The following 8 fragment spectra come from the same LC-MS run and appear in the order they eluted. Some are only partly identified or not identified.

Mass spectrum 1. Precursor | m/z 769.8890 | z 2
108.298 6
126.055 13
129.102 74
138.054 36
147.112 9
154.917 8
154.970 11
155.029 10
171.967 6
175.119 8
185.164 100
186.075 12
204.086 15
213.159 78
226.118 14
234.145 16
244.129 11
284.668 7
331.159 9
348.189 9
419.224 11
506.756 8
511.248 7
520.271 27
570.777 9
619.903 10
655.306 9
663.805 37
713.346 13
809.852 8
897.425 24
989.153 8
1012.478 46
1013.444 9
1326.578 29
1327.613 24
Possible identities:
1) IVADKDYS[Formyl]VTANSK, probability 85%
2) something unlisted, probability 15%
Fragment assignments: y1-H2O (129.102); y1 (147.112); a2 (185.164); b2 (213.159); y2 (234.145); internal DK (244.129); y3-NH3 (331.159); y3 (348.189); y4 (419.224); y5 (520.271); y10(2+) (570.777); y12-NH3(2+) (655.306); y12(2+) (663.805); y13(2+) (713.346); y8 (897.425)

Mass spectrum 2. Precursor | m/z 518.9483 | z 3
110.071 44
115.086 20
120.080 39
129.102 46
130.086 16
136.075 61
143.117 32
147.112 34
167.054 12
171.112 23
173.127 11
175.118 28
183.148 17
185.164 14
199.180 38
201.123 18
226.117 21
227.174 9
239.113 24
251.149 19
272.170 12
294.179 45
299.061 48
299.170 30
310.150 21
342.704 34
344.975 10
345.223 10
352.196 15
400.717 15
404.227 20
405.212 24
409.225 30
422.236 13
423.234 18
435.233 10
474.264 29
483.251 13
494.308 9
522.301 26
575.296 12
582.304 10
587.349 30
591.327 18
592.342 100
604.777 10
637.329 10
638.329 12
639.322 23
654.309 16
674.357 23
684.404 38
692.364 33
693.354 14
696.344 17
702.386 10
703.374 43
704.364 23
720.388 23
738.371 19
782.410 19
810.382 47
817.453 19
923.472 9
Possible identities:
1) VATHLS[Formyl]TPQGLQFK, probability 75%
2) VATHLST[Formyl]PQGLQFK, probability 10%
3) something unlisted, probability 15%
The doubt is over which residue is modified.
Fragment assignments, assuming the first: Imm-H (110.071); Imm-F (120.080); y1-H2O (129.102); y1-NH3 (130.086); a2 (143.117); y1 (147.112); b2 (171.112); y2 (294.179); internal QGL (299.170); internal ATH (310.150); internal THL (352.196); y7-NH3(2+) (400.717); y3-H2O (404.227); y3-NH3 (405.212); y3 (422.236); internal ATHL (423.234); a5 (494.308); b5 (522.301); y5 (592.342); b6 (637.329); b13-NH3(2+) (696.344); y6-NH3 (703.374); b7 (738.371); y7 (817.453)

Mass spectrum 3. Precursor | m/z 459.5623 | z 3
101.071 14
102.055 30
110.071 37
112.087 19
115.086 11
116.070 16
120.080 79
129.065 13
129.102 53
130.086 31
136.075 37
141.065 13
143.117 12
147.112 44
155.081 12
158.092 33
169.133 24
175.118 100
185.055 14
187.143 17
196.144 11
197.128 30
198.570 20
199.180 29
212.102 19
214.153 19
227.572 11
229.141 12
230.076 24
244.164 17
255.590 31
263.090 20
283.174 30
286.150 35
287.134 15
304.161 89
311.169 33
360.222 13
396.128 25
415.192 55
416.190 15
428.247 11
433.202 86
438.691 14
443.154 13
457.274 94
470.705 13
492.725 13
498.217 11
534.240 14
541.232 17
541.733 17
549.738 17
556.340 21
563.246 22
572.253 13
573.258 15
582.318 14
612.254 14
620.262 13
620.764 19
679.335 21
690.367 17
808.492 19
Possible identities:
1) WDLSAQQIEER picked at isotope +2, probability 70%
2) something unlisted, probability 30%
Fragment assignments: Imm-Q (101.071); Imm-E (102.055); Imm-R-NH3 (112.087); y1-NH3 (158.092); y1 (175.118); y2-H2O (286.150); y2-NH3 (287.134); y2 (304.161); b3 (415.192); y3 (433.202); b5 (573.258)

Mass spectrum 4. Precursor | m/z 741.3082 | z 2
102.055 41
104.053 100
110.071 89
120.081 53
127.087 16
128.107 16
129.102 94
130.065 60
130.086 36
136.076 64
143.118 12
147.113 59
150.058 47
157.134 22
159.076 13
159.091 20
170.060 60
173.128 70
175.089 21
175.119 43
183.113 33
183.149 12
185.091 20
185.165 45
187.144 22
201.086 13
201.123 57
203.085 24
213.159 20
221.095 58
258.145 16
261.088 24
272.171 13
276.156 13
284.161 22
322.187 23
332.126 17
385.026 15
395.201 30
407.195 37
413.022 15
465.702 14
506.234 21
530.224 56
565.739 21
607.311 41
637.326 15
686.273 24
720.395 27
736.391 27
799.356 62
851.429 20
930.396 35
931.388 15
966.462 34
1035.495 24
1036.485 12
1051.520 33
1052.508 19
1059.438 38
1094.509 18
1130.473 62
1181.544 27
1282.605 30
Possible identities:
1) ASSHSTDLMEAMAM, probability 99%
Fragment assignments: Imm-E (102.055); Imm-M (104.053); Imm-H (110.071); y1 (150.058); b2 (159.076); y2-H2O (203.085); y2 (221.095); internal MEA (332.126); b9(2+) (465.702); b10(2+) (530.224); b11(2+) (565.739); b7 (686.273); b8 (799.356); b9 (930.396); b10 (1059.438); b11 (1130.473)

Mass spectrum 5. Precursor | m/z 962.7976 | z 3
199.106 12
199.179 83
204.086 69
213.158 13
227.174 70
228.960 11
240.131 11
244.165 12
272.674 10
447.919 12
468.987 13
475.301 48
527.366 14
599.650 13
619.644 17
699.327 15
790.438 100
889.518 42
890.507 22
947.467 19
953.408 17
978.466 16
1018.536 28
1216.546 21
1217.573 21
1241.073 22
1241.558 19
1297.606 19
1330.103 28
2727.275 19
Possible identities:
1) LILNYSPRDEEEEM[Oxidation]MEVSLDATKR picked at isotope +2, probability 45%
2) LILNYSPRDEEEEMM[Oxidation]EVSLDATKR picked at isotope +2, probability 25%
3) LILN[Deamidated]YSPRDEEEEM[Oxidation]MEVSLDATKR picked at isotope +1, probability 15%
4) something unlisted, probability 15%
Fragment assignments, assuming the first: a2 (199.179); b2 (227.174); y4 (475.301); y7 (790.438); y8 (889.518); y9 (1018.536); b21(2+) (1241.073)

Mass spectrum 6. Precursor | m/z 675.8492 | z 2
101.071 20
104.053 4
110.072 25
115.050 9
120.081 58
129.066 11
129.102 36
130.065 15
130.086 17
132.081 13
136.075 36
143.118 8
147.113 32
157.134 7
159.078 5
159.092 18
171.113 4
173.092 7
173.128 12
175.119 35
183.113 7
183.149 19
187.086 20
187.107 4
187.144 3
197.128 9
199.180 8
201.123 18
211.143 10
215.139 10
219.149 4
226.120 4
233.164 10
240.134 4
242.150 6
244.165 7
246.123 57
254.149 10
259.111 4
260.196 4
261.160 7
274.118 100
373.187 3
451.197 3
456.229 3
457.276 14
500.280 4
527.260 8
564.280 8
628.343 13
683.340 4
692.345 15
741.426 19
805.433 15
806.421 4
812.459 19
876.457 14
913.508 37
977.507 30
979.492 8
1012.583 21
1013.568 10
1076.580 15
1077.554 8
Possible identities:
1) SWVTALQLM[Oxidation]ER picked at isotope +1, probability 99%
Fragment assignments: Imm-Q (101.071); Imm-M (104.053); Imm-W (159.092); y1 (175.119); a2 (246.123); b2 (274.118); b3 (373.187); y3 (451.197); b4-H2O (456.229); y4-CH4SO (500.280); b5-H2O (527.260); y4 (564.280); y5-CH4SO (628.343); y5 (692.345); y6-CH4SO (741.426); y7-CH4SO (812.459); y7 (876.457); y8-CH4SO (913.508); y8 (977.507); y9-CH4SO (1012.583); y9 (1076.580)

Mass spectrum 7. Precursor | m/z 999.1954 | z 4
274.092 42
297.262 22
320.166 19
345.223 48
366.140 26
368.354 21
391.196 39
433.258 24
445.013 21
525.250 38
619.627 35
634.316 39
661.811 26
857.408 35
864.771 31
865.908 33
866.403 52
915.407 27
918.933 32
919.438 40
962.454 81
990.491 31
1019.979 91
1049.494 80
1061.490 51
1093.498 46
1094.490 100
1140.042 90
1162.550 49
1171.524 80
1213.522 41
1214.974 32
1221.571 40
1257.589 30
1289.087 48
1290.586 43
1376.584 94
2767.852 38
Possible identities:
1) LSGNMFSTGSGNTYAYGVM[Oxidation]DSGYRPNLSPEEAYDLGR picked at isotope +1, probability 25%
2) LSGNMFSTGSGN[Deamidated]TYAYGVM[Oxidation]DSGYRPNLSPEEAYDLGR, probability 15%
3) LSGN[Deamidated]MFSTGSGNTYAYGVM[Oxidation]DSGYRPNLSPEEAYDLGR, probability 15%
4) something unlisted, probability 45%
Deamidation and a 13C precursor both add about 1 Da.
Fragment assignments, assuming the first: y3 (345.223); internal AYGV (391.196); y9(2+) (525.250); y16(2+) (918.933); y16(2+) isotope (919.438); y17(2+) (962.454); y18(2+) (1019.979); y9 (1049.494); y19-CH4SO(2+) (1061.490); y19(2+) (1093.498); y21-H2O(2+) (1162.550); y21(2+) (1171.524)

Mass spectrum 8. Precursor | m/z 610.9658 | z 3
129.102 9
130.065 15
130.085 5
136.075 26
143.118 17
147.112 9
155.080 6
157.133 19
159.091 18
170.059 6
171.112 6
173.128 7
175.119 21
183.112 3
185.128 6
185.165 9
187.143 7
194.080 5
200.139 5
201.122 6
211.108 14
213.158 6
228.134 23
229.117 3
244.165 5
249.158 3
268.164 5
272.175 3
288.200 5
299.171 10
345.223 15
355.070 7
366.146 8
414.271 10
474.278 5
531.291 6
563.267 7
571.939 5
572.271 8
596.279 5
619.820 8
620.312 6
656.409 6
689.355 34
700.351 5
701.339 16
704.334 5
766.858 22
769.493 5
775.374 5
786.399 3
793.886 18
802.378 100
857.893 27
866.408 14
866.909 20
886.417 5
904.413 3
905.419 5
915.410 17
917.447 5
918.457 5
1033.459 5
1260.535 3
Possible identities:
1) VQAMYIWIDGTGEGLR, carrying a sodium ion in place of a proton (+21.982 Da) at an undetermined site, probability 90%
Fragment assignments: Imm-Y (136.075); internal GL-CO (143.118); Imm-W (159.091); internal GL (171.112); y1 (175.119); a2 (200.139); b2-NH3 (211.108); b2 (228.134); y2 (288.200); b3 (299.171); y3 (345.223); internal AMY (366.146); y5 (531.291); y10(2+) (563.267); y7 (689.355); y12(2+) (701.339); y13(2+) (766.858); y14(2+) (802.378); y15-NH3(2+) (857.893); y15(2+) (866.408); y15(2+) isotope (866.909)

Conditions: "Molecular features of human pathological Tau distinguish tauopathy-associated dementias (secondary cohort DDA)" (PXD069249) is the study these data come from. The sample was prepared from Homo sapiens. Sample details: material: brain tissue, Brodmann area 39; extract: sarkosyl-insoluble fraction; clinical group: corticobasal degeneration. Peptides were generated by digestion with trypsin. The fragmentation method was HCD, and the measurements were made on Q Exactive HF.